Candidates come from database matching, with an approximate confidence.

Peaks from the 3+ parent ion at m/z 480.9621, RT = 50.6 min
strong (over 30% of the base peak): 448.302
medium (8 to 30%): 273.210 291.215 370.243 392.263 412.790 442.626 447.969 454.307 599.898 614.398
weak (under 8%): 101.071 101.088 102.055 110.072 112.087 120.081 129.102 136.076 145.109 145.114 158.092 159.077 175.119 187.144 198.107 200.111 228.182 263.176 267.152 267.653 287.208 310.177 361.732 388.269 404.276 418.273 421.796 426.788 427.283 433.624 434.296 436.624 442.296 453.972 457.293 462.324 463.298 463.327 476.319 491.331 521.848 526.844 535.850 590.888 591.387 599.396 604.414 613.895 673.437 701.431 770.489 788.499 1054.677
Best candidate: [iTRAQ4plex]-RK[iTRAQ4plex]PS[Phospho]IVTK[iTRAQ4plex] - 0.99
Modified residues: an iTRAQ 4-plex tag on the N-terminus, an iTRAQ 4-plex tag on K2, phosphorylation on S4 and an iTRAQ 4-plex tag on K8 | Elemental formula: C53[13C]9H114N16[15N]3O17P | Monoisotopic mass: 1439.8591 Da | Error: +3.7 ppm | Cleavages seen: 5 of 7 | Protein match: Transcriptional regulator ATRX (Atrx, Q61687) | Location: 81-88 | Organism: Mus musculus | Observed mass: 1439.864 Da | Order not shown by the fragments: R1-K2, P3-S4
Ions assigned: y1 at 291.215, y2 at 392.263, y3 at 491.331, y4 at 604.414, b2++ at 287.208, y5-H3PO4 at 673.437, y6-H3PO4 at 770.489, y7-H3PO4++ at 521.848, b4-H3PO4++ at 370.243, b5-H3PO4++ at 426.788, b6-H3PO4++ at 476.319, b7-H3PO4++ at 526.844, parent-H3PO4+++ at 448.302, R-NH3 immonium at 112.087, intact tag at 145.109

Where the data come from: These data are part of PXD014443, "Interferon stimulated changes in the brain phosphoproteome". Species of origin: Mus musculus. The sample: material: primary astrocytes; extract: singly phosphorylated peptides; fraction: 2. Enzyme: trypsin. Acquired on Q Exactive.